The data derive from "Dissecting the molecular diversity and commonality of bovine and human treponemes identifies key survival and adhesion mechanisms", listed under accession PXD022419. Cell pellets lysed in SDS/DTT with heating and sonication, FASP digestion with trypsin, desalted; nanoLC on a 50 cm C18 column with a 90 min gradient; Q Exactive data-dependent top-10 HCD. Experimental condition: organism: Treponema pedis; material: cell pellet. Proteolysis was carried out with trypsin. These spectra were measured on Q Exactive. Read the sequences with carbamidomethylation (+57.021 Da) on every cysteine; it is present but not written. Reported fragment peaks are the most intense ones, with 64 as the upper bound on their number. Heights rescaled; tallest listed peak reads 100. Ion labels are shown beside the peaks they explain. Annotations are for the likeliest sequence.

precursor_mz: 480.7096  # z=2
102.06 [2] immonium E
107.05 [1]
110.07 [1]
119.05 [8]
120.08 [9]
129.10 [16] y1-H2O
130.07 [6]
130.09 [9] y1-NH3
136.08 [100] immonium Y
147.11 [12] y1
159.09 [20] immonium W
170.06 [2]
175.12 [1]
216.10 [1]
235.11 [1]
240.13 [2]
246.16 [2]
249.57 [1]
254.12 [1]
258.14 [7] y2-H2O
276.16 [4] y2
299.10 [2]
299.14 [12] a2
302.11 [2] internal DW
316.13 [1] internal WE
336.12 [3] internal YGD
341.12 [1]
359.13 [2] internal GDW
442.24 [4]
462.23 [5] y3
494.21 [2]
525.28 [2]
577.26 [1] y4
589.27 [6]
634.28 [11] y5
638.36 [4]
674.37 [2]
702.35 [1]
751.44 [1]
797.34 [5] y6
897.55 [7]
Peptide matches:
1. YYGDWEK (99%)
Formula: C46H57N9O14
Intensity explained: 75%
Cleavages seen: 6 of 6
Protein: Peptidase M16 domain-containing protein (TPE_0593, S6A825)
Order not fixed by the main ion series: none